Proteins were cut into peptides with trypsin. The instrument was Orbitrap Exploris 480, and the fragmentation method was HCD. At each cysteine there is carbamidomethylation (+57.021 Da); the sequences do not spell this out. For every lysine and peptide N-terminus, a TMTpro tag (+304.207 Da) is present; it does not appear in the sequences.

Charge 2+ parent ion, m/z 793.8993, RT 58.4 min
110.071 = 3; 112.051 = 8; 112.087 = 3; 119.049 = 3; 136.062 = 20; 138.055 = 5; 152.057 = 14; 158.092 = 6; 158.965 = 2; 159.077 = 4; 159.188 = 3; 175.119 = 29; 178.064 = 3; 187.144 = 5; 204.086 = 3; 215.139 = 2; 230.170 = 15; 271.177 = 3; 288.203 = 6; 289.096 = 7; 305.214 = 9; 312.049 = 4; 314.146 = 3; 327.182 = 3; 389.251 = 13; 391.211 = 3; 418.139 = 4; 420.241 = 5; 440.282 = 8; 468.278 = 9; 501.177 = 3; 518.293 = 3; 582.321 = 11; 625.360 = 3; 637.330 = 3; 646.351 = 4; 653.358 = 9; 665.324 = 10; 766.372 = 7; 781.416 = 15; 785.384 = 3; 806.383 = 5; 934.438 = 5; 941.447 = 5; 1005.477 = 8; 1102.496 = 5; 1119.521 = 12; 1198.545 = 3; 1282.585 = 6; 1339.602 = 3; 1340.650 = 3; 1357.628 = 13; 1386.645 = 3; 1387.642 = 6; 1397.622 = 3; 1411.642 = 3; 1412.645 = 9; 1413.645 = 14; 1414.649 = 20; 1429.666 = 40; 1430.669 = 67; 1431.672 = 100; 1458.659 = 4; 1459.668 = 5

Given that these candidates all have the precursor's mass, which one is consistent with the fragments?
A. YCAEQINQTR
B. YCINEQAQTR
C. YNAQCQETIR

C
For the b and y ions, the match counts are 3 for A, 3 for B and 15 for C.

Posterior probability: 0.99
Ions assigned: imm. R-17 (112.09) | y1-17 (158.09) | y1 (175.12) | y2-17 (271.18) | y2 (288.20) | intact tag (305.21) | int NAQ (314.15) | y3 (389.25) | int CQE (418.14) | a1 (440.28) | b1 (468.28) | y4 (518.29) | b2 (582.32) | a3 (625.36) | y5 (646.35) | b3 (653.36) | b4 (781.42) | prec-17^2 (785.38) | y6 (806.38) | y7 (934.44) | b5 (941.45) | y8 (1005.48) | y9-17 (1102.50) | y9 (1119.52) | b7 (1198.55)